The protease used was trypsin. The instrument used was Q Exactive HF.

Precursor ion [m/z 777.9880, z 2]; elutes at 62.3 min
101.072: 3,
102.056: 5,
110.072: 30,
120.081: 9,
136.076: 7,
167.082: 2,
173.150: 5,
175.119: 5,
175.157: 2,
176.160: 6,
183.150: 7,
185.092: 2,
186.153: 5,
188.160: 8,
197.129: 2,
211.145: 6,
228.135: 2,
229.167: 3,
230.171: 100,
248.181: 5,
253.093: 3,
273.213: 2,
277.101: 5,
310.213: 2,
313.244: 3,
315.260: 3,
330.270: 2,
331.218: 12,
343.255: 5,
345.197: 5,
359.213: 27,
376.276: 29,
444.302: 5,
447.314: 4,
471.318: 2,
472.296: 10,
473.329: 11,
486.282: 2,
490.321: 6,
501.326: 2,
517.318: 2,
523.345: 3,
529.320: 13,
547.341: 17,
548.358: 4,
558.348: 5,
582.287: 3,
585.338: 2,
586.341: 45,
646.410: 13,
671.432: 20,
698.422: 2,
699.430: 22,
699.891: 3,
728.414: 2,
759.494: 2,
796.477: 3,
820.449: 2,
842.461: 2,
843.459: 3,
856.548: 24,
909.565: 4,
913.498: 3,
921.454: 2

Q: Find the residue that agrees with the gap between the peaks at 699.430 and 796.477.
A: The gap is 97.047, which matches proline (P), residue mass 97.053.

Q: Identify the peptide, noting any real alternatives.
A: [TMT6plex]-ELGGIPIVGNK[TMT6plex] (99%)

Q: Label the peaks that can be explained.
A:
  102.056 immonium E
  183.150 internal IP-CO
  211.145 internal IP
  228.135 internal LGG
  230.171 cleaved tag
  310.213 internal PIV
  331.218 a1+
  359.213 b1+
  376.276 y1+
  444.302 a2+
  472.296 b2+
  490.321 y2+
  501.326 a3+
  529.320 b3+
  547.341 y3+
  558.348 a4+
  586.341 b4+
  646.410 y4+
  671.432 a5+
  699.430 b5+
  759.494 y5+
  796.477 b6+
  856.548 y6+
  909.565 b7+

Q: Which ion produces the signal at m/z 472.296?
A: m/z 472.296 corresponds to b2+, i.e. the first 2 residues (EL), charge 1+.

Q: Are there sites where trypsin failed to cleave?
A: No.